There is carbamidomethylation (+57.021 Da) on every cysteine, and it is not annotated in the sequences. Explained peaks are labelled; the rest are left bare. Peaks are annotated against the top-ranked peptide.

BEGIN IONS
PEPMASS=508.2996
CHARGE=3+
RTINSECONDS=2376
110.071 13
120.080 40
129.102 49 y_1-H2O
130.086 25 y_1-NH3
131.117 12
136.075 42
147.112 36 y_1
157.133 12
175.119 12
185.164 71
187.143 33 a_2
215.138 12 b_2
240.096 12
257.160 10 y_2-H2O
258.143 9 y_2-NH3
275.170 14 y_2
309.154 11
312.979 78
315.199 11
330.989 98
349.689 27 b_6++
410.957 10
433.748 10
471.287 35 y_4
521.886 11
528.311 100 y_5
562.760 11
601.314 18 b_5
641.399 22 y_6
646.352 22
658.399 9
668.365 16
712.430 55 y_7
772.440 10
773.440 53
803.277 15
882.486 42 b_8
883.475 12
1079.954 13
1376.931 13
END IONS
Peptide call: TLKEEPLAIGPVQK
Conf.: 99%
Molecular formula: C69H119N17O21; Theoretical neutral mass: 1521.8766 Da; Explained intensity: 44%; Order not fixed by the main ion series: T1-L2, K3-E5, P11-V12

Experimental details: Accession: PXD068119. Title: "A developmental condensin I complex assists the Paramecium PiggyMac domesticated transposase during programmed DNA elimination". organism=Paramecium tetraurelia. The protease here was trypsin. Instrument for these spectra: timsTOF Pro 2.